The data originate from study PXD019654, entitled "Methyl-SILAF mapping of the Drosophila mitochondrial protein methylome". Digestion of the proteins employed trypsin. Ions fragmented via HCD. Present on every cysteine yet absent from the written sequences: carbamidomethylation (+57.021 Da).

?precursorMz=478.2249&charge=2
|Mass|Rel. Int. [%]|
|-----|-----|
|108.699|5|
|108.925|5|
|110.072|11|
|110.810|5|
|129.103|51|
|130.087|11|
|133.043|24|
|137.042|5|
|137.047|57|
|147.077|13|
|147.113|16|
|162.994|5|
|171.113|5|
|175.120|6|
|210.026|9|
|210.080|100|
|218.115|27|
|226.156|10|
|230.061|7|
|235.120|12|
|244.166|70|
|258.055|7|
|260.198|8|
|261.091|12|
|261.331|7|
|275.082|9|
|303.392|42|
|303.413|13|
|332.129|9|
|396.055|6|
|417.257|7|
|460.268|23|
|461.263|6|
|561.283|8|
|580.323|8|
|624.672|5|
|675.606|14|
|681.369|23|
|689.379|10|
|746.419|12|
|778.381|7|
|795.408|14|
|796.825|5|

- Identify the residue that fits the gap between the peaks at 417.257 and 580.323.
  A residue mass of 163.063, that of tyrosine (Y), matches the observed gap of 163.066.

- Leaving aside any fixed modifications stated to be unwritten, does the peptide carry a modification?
  No modifications to list.

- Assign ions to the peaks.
  147.113 y1 +K, 417.257 y4 +RGG, 580.323 y5 +Y, 681.369 y6 +T, 795.408 y7 +N, 275.082 b2 +CN, 129.103 y1-H2O, 130.087 y1-NH3, 778.381 y7-NH3, 258.055 b2-NH3, 133.043 a1

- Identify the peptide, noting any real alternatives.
  * CNTYRGGK, probability 0.99

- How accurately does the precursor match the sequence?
  Referenced to the computed m/z of 478.2244, the error is +1.1 ppm.

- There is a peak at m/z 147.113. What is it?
  The ion at m/z 147.113 is y1, corresponding to the last residue (K), charge 1+.